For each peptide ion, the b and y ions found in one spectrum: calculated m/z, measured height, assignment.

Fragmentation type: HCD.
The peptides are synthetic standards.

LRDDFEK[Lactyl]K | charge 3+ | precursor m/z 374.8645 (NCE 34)
135.600|0.01 <b2^2>
147.113|0.32 <y1>
193.113|0.03 <b3^2>
250.627|0.04 <b4^2>
270.192|0.09 <b2>
312.174|0.01 <y4^2>
347.229|0.44 <y2>
385.219|0.19 <b3>
476.271|0.10 <y3>
500.246|1.00 <b4>
505.251|0.02 <y7^2>
623.340|0.03 <y4>
647.315|0.07 <b5>
776.357|0.01 <b6>

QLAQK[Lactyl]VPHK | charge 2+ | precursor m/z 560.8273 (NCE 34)
147.113|0.17 <y1>
242.150|0.17 <b2>
284.172|0.16 <y2>
313.187|0.12 <b3>
381.224|1.00 <y3>
404.737|0.03 <y6^2>
440.256|0.09 <y7^2>
441.246|0.05 <b4>
480.293|0.16 <y4>
487.775|0.08 <b8^2>
680.409|0.24 <y5>
740.430|0.01 <b6>
808.468|0.13 <y6>
879.505|0.46 <y7>
992.589|0.05 <y8>

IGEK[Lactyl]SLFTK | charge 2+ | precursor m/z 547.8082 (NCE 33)
147.113|0.21 <y1>
171.113|0.18 <b2>
248.160|0.19 <y2>
298.176|0.02 <y5^2>
300.155|0.02 <b3>
395.229|0.24 <y3>
398.234|0.02 <y6^2>
491.266|0.05 <y8^2>
500.271|0.02 <b4>
508.313|0.09 <y4>
587.304|0.03 <b5>
595.345|0.28 <y5>
795.461|0.25 <y6>
924.504|0.16 <y7>
981.525|1.00 <y8>

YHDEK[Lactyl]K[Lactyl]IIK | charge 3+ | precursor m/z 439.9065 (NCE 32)
147.113|1.00 <y1>
187.144|0.04 <y3^2>
260.197|0.47 <y2>
287.202|0.02 <y4^2>
301.130|0.35 <b2>
373.161|0.01 <b5^2>
373.281|0.30 <y3>
387.260|0.02 <y5^2>
416.156|0.18 <b3>
451.781|0.01 <y6^2>
473.219|0.22 <b6^2>
509.295|0.01 <y7^2>
529.761|0.02 <b7^2>
545.199|0.19 <b4>
573.397|0.39 <y4>
577.824|0.04 <y8^2>
745.315|0.29 <b5>
773.513|0.02 <y5>
902.556|0.01 <y6>
945.431|0.24 <b6>
1058.515|0.10 <b7>

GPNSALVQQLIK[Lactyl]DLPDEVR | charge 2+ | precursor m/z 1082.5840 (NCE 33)
155.081|0.06 <b2>
175.119|0.22 <y1>
269.124|0.17 <b3>
274.187|0.25 <y2>
356.156|0.12 <b4>
403.230|0.35 <y3>
427.194|0.15 <b5>
518.257|0.05 <y4>
540.278|0.19 <b6>
615.310|0.66 <y5>
639.346|0.12 <b7>
728.394|1.00 <y6>
767.405|0.07 <b8>
843.421|0.39 <y7>
895.463|0.06 <b9>
1008.547|0.04 <b10>
1043.537|0.55 <y8>
1156.621|0.45 <y9>
1269.705|0.42 <y10>
1397.763|0.38 <y11>
1525.822|0.57 <y12>
1624.891|0.48 <y13>
1737.974|0.23 <y14>
1809.012|0.04 <y15>
1896.044|0.03 <y16>

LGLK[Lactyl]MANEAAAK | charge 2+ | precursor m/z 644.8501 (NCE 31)
147.113|0.38 <y1>
171.113|0.29 <b2>
218.150|0.35 <y2>
284.197|0.09 <b3>
289.187|0.16 <y3>
360.224|0.17 <y4>
403.197|0.06 <y8^2>
484.313|0.11 <b4>
489.267|0.13 <y5>
503.255|0.35 <y9^2>
536.279|0.07 <b10^2>
559.797|0.07 <y10^2>
588.308|0.03 <y11^2>
603.310|0.36 <y6>
615.353|0.01 <b5>
674.347|0.52 <y7>
686.391|0.06 <b6>
800.433|0.01 <b7>
805.387|1.00 <y8>
929.476|0.03 <b8>
1000.513|0.03 <b9>
1005.503|0.49 <y9>
1118.587|0.02 <y10>
1142.587|0.02 <b11>
1175.609|0.12 <y11>

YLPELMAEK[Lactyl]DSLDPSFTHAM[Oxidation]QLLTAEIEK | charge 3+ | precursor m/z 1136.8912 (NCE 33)
147.113|0.23 <y1>
276.155|0.42 <y2>
277.155|0.26 <b2>
374.207|0.04 <b3>
389.239|0.37 <y3>
503.250|0.20 <b4>
518.282|0.30 <y4>
589.319|0.32 <y5>
616.334|0.11 <b5>
690.367|0.49 <y6>
700.366|0.12 <y12^2>
747.375|0.07 <b6>
750.890|0.06 <y13^2>
803.451|0.27 <y7>
818.412|0.05 <b7>
824.424|0.08 <y14^2>
837.900|0.03 <b14^2>
867.940|0.04 <y15^2>
916.467|1.00 <y16^2>
947.454|0.07 <b8>
973.980|0.17 <y17^2>
1044.594|0.13 <y9>
1074.038|0.12 <y19^2>
1131.552|0.20 <y20^2>
1147.570|0.05 <b9>
1191.629|0.19 <y10>
1231.610|0.16 <y21^2>
1262.666|0.22 <y11>
1296.131|0.11 <y22^2>
1303.611|0.06 <b22^2>
1331.649|0.18 <y23^2>
1397.170|0.15 <y24^2>
1399.725|0.16 <y12>
1453.712|0.05 <y25^2>
1500.773|0.13 <y13>
1566.759|0.06 <y27^2>
1567.259|0.10 <b27^2>
1734.873|0.04 <y15>
1831.926|0.29 <y16>
1946.953|0.03 <y17>

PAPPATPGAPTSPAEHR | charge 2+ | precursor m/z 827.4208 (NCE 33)
169.097|0.12 <b2>
175.119|0.06 <y1>
266.150|0.11 <b3>
312.178|0.10 <y2>
363.203|0.01 <b4>
434.240|0.01 <b5>
447.725|0.01 <y8^2>
535.287|0.04 <b6>
560.281|0.08 <y11^2>
609.310|0.02 <y5>
610.805|0.03 <y12^2>
694.849|0.05 <y14^2>
696.342|0.01 <y6>
743.376|1.00 <y15^2>
778.894|0.01 <y16^2>
797.390|0.01 <y7>
894.443|0.18 <y8>
965.480|0.01 <y9>
1022.501|0.04 <y10>
1119.554|0.60 <y11>
1220.602|0.09 <y12>
1291.639|0.06 <y13>
1388.692|0.14 <y14>
1485.745|0.02 <y15>

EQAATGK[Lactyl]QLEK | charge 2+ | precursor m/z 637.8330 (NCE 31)
147.113|0.53 <y1>
258.108|0.56 <b2>
329.146|0.42 <b3>
387.721|0.05 <y6^2>
389.239|0.26 <y3>
400.183|0.05 <b4>
438.245|0.13 <y7^2>
473.764|0.01 <y8^2>
501.230|0.02 <b5>
509.282|0.04 <y9^2>
517.298|0.21 <y4>
717.414|0.24 <y5>
758.368|0.06 <b7>
774.436|0.92 <y6>
875.483|1.00 <y7>
886.427|0.05 <b8>
946.520|0.51 <y8>
999.511|0.02 <b9>
1017.557|0.79 <y9>

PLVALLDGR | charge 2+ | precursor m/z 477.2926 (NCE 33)
175.119|0.15 <y1>
211.144|0.82 <b2>
232.140|0.55 <y2>
310.213|0.12 <b3>
347.167|0.06 <y3>
381.250|0.06 <b4>
460.251|0.10 <y4>
573.336|0.24 <y5>
644.373|0.66 <y6>
743.441|1.00 <y7>
856.525|0.30 <y8>